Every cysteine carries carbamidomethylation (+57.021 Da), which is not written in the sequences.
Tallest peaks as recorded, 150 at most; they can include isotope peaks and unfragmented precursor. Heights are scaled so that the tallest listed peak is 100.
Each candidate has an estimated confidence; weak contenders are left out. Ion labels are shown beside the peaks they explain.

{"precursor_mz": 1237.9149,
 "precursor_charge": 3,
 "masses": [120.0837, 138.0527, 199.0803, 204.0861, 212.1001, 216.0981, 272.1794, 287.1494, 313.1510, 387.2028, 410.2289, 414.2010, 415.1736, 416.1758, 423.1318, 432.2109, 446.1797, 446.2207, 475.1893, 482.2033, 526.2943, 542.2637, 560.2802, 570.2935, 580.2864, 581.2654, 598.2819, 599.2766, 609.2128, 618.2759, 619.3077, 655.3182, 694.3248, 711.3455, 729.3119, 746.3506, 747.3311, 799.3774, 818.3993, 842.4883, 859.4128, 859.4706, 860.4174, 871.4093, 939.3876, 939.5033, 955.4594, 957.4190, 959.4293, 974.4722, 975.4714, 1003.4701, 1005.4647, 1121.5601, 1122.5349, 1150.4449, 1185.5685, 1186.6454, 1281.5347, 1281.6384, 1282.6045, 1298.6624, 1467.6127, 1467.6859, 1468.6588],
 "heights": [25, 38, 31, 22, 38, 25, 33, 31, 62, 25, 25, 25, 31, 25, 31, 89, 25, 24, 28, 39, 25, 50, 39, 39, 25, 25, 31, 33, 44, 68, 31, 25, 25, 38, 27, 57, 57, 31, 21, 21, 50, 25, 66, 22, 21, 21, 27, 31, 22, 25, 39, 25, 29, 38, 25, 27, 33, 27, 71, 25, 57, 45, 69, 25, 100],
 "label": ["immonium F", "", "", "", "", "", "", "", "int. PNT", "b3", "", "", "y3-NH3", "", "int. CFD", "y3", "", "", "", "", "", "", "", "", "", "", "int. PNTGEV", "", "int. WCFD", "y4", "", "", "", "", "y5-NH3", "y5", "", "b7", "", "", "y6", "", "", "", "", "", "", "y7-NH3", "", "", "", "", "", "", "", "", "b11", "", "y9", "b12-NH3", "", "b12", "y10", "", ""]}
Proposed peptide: ILCSNPNTGEVLYELPTNTQWCFDIQWCPR, 90%
Chemical formula: C164H243N43O50S3 | Bond coverage: 10 of 29 | Protein's organism: Homo sapiens | Measured neutral mass: 3710.723 Da | Residues whose order the peaks leave open: I1-C3, S4-N7, T8-V11, Y13-Q20, C22-D24, C28-R30

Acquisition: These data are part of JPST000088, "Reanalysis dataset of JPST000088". The biological source of the sample is Homo sapiens. The protease here was trypsin. The mass spectrometer was TripleTOF 5600.